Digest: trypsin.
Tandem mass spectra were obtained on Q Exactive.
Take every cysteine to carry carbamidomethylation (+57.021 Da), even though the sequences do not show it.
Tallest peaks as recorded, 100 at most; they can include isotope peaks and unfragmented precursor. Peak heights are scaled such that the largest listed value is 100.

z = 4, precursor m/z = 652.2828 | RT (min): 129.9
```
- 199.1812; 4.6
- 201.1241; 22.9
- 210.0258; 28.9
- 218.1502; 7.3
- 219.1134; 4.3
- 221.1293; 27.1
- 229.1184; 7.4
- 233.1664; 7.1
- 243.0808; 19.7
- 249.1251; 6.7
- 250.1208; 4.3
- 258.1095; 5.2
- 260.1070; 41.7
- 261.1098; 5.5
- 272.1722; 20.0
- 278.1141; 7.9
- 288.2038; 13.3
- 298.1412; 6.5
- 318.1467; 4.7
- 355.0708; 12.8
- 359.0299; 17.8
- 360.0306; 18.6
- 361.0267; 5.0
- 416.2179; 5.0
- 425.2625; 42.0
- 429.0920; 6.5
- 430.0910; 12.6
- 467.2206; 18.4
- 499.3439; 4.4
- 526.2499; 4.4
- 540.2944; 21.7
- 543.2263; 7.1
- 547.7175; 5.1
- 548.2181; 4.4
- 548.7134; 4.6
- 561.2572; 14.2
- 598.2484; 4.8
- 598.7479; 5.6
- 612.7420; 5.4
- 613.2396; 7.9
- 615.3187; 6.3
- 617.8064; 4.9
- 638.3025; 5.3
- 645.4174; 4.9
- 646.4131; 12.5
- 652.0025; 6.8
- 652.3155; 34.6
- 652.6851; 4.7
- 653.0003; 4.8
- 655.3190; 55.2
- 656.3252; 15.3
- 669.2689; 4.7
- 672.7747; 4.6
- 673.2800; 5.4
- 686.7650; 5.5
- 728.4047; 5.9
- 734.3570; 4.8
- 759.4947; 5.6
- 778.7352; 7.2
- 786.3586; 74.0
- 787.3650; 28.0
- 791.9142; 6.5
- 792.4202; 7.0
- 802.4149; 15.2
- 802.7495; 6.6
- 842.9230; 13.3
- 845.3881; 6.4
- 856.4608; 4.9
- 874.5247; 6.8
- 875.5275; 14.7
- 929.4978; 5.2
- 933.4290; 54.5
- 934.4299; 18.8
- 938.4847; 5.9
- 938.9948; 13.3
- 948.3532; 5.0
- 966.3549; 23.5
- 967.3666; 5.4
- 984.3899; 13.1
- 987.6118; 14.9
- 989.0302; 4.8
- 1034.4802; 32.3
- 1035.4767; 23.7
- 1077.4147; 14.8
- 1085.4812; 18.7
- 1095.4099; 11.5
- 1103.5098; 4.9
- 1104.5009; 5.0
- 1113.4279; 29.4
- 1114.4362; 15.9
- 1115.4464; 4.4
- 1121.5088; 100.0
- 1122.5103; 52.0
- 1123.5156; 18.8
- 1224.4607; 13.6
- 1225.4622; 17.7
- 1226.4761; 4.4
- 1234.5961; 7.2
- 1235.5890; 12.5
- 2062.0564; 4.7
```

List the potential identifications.
MQEGYDHSYNFISTFMDDHLR 99%

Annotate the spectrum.
288.20 → y(2) +LR
425.26 → y(3) +H
540.29 → y(4) +D
655.32 → y(5) +D
219.11 → y(5)+++
786.36 → y(6) +M
933.43 → y(7) +F
467.22 → y(7)++
1034.48 → y(8) +T
1121.51 → y(9) +S
561.26 → y(9)++
1234.60 → y(10) +I
617.81 → y(10)++
260.11 → b(2) +MQ
948.35 → b(8)
1225.46 → b(10) +YN
613.24 → b(10)++
686.77 → b(11)++ +F
1103.51 → y(9)-H2O
243.08 → b(2)-NH3
201.12 → internal-IS
221.13 → internal-TF-CO
249.13 → internal-TF
250.12 → internal-YN-CO
258.11 → internal-QE
278.11 → internal-YN
261.11 → b(2) M+1
656.33 → y(5) M+1
787.37 → y(6) M+1
934.43 → y(7) M+1
1035.48 → y(8) M+1
1122.51 → y(9) M+1
1123.52 → y(9) M+2
1226.48 → b(10) M+1

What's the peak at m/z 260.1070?
That peak, m/z 260.1070, is b(2): the first 2 residues (MQ), charge 1+.